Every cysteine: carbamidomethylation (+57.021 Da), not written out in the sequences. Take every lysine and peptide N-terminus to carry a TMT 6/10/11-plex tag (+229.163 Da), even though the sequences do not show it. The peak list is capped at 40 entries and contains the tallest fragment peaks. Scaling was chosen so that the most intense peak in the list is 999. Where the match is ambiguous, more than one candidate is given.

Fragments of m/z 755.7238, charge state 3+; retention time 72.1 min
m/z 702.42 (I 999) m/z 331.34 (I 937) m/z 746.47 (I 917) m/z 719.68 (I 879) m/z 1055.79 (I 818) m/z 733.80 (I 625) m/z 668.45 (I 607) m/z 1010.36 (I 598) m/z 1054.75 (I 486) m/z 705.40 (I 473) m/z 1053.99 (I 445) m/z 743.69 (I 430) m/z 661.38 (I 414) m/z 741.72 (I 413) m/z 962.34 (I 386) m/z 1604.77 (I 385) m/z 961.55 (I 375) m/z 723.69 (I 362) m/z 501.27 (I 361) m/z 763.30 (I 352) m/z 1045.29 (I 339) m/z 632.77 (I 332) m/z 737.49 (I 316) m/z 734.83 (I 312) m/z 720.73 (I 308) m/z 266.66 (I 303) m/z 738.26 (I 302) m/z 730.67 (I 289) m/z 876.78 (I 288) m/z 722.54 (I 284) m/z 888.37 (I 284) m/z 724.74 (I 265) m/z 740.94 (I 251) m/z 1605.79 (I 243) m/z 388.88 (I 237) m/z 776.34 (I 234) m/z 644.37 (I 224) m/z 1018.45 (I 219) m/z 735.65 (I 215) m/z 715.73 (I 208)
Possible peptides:
  IFGTDSQYNAYN[Deamidated]EKR (98%)
Modifications: deamidation on N12 | Molecular formula: C95[13C]8H155N23[15N]2O32 | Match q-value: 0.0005 | Protein match: Methylsterol monooxygenase 1 (MSMO1, Q15800) | Species: Homo sapiens | Stretches of unproven order: G3-D5, S6-N9, A10-Y11, K14-R15
Interpreted peaks: 266.66 y2++, 661.38 y3, 331.34 y3++, 776.34 y4, 388.88 y4++, 1010.36 y6, 888.37 y13++, 962.34 y14++, 763.30 b5, 1604.77 b12, 644.37 y8++ or y3-NH3, 1605.79 b12 isotope

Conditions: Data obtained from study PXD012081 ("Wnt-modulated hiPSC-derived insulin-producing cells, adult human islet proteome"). Material from Homo sapiens was analysed. Sample conditions: run type: fraction series; material: hiPSC-derived pancreatic endocrine cells and adult pancreatic islets (mixed in TMT pool); extract: basic pH reversed-phase peptide fraction. Cleavage enzyme: trypsin. The fragmentation method was CID, and the measurements were made on Orbitrap Fusion. Fragments were measured at unit resolution, so match them within 0.5 m/z.